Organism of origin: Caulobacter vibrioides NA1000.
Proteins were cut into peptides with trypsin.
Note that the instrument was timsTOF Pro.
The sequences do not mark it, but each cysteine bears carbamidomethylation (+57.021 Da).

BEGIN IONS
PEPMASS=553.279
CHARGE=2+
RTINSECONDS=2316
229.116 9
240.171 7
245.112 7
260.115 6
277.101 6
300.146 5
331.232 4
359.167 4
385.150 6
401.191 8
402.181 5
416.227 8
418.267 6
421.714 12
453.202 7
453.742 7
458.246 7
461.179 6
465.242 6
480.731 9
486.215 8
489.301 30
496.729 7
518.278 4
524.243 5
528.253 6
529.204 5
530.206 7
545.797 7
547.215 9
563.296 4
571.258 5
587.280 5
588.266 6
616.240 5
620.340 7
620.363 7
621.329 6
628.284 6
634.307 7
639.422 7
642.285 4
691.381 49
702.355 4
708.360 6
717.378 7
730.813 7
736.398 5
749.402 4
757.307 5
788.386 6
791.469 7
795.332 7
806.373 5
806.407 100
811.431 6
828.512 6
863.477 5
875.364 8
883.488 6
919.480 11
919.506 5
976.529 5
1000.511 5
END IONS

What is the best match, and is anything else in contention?
DALDAMASAIK [99%]

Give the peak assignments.
331.232 [y3]; 418.267 [y4]; 489.301 [y5]; 620.340 [y6]; 691.381 [y7]; 806.407 [y8]; 919.480 [y9]; 486.215 [b5]; 788.386 [y8-H2O]; 757.307 [b8-H2O]; 229.116 [internal LD]

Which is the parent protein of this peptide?
UPF0301 protein CCNA_03506 (CCNA_03506, B8H5C6), residues 117 to 127.